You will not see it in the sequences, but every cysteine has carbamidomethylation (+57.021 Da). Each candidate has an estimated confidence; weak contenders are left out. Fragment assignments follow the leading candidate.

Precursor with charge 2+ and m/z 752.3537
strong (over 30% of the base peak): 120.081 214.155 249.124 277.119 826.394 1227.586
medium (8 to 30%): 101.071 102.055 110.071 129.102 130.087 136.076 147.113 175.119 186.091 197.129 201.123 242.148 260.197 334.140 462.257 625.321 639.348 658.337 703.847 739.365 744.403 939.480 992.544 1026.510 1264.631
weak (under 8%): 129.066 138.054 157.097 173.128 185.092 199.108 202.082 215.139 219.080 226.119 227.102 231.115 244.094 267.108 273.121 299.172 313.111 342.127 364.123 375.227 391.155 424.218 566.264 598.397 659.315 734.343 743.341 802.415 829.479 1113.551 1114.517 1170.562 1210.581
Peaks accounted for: 147.113 -> y_1, 260.197 -> y_2, 375.227 -> y_3, 462.257 -> y_4, 625.321 -> y_5, 739.365 -> y_6, 826.394 -> y_7, 939.480 -> y_8, 1026.510 -> y_9, 1113.551 -> y_10, 1170.562 -> y_11, 1227.586 -> y_12, 277.119 -> b_2, 334.140 -> b_3, 129.102 -> y_1-H2O, 130.087 -> y_1-NH3, 249.124 -> a_2, 743.341 -> parent-H2O++, 173.128 -> int(SL-CO), 201.123 -> int(SL), 202.082 -> int(SN), 244.094 -> int(EGG), 102.055 -> immonium E, 120.081 -> immonium F, 136.076 -> immonium Y
Assignment: FEGGSSLSNYSDLK (99%)
Modifications: none
Formula: C65H98N16O25
Calculated mass: 1502.6889 Da
Explained intensity: 64%
Backbone bonds with an ion: 12 of 13
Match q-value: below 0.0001
Protein: FYVE, RhoGEF and PH domain-containing protein 4 (FGD4, Q96M96)
Observed mass: 1502.693 Da
Residues the ladder does not order: F1-E2

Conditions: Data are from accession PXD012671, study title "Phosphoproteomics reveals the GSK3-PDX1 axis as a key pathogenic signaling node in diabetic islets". The study's record names Homo sapiens and Mus musculus. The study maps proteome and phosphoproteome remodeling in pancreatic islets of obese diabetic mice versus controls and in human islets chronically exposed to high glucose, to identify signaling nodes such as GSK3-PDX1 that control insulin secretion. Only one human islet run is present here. SDC lysis, single-step reduction/alkylation, tryptic digestion (iST); phosphopeptides enriched with TiO2 (EasyPhos); single-run LC-MS/MS without prefractionation on Q Exactive. Experimental condition: material: pancreatic islets. The proteins had been digested by trypsin. MS/MS on Q Exactive, fragmentation by HCD.